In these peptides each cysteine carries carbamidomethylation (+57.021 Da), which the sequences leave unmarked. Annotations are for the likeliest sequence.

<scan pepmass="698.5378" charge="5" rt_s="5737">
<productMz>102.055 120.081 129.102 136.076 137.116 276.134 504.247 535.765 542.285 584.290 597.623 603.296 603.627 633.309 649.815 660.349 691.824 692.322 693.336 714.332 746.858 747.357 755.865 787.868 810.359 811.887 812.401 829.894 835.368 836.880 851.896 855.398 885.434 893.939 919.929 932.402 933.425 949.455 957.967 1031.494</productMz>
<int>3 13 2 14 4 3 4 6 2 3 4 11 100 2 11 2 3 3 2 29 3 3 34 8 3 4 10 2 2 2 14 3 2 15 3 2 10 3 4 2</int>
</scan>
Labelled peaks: 102.055: E immonium, 120.081: F immonium, 129.102: y1-H2O, 136.076: Y immonium, 276.134: internal-FQ, 504.247: y12+++, 535.765: b9++, 584.290: b10++, 649.815: b11++, 714.332: b12++, 746.858: y12-H2O++, 747.357: y12-NH3++, 755.865: y12++, 787.868: b13++, 812.401: y13++, 851.896: b14++, 885.434: y14-NH3++, 893.939: y14++, 933.425: b15++, 949.455: y15-NH3++, 957.967: y15++, 1031.494: y16++
Likeliest peptide: RPSDRELSEPMEFQYLPDTDDRHRIEEK
Certainty: strong
PTMs: none
Calculated mass: 3487.6426 Da
Error: +2.9 ppm
Share of listed intensity explained: 56%
Observed mass: 3487.653 Da
Stretches of unproven order: R1-E9, P17-K28

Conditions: Sampled organism(s): Homo sapiens. Sample conditions: material: prostate tissue, FFPE radical prostatectomy; extract: whole cell protein extract, FASP digest; method: super-SILAC spike-in, SAX fractionation, Q Exactive. Protein digestion was performed with trypsin. Fragmentation: HCD.